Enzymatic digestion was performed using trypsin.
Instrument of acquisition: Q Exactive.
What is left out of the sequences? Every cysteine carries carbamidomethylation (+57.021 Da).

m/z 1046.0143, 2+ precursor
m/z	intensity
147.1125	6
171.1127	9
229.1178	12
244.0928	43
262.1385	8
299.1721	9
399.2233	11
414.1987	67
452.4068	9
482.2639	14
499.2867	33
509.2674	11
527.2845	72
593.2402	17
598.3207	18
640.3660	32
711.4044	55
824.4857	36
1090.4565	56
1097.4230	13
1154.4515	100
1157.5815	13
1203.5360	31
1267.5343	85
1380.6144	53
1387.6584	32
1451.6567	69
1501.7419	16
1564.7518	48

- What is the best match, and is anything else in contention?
  GLQDIIAILGM[+15.9949]DELSEDDK
Match probability: 99%

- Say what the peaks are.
  y1 (147.1125) | y2 (262.1385) | y5 (593.2402) | y9 (1097.4230) | y10 (1154.4515) | y11 (1267.5343) | y12 (1380.6144) | y13 (1451.6567) | y14 (1564.7518) | b2 (171.1127) | b3 (299.1721) | b4 (414.1987) | b5 (527.2845) | b6 (640.3660) | b7 (711.4044) | b8 (824.4857) | y10-CH4SO (1090.4565) | y11-CH4SO (1203.5360) | y13-CH4SO (1387.6584) | b5-H2O (509.2674) | a5 (499.2867) | int(DI) (229.1178) | int(QD) (244.0928)

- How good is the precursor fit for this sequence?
  Error in ppm: +2.5 (calculated m/z 1046.0117).

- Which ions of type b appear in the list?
  b2, b3, b4, b5, b6, b7 and b8.

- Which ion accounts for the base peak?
  Peak m/z 1154.4515 -> y10: the last 10 residues (GMDELSEDDK), charge 1+.